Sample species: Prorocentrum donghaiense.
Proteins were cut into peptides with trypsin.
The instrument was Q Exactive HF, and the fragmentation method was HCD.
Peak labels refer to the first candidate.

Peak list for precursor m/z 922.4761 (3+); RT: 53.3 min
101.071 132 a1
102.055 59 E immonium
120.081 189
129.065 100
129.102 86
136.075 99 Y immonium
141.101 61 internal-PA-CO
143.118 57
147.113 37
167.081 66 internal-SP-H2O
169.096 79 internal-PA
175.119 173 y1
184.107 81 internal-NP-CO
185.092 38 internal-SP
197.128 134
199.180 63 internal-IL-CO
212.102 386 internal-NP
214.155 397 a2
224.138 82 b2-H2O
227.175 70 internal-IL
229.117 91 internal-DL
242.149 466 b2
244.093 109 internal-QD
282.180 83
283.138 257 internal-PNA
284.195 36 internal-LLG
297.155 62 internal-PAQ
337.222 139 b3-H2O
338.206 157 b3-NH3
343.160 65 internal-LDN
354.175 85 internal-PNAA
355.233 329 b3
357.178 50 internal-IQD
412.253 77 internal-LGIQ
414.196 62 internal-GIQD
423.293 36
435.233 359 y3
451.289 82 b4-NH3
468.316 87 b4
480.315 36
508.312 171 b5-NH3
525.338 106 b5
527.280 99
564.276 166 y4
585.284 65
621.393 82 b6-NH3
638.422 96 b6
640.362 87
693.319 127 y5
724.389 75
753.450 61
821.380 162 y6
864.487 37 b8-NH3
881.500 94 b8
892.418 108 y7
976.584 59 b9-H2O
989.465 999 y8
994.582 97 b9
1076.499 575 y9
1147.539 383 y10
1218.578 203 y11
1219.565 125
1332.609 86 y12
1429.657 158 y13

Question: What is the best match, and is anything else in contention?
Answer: QILLGIQDLLDNPNAASPAQEEPYR
Confidence in the match: 0.99

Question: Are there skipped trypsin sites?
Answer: It has none.

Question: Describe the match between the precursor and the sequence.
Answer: A theoretical m/z of 922.4750 puts the error at +1.2 ppm.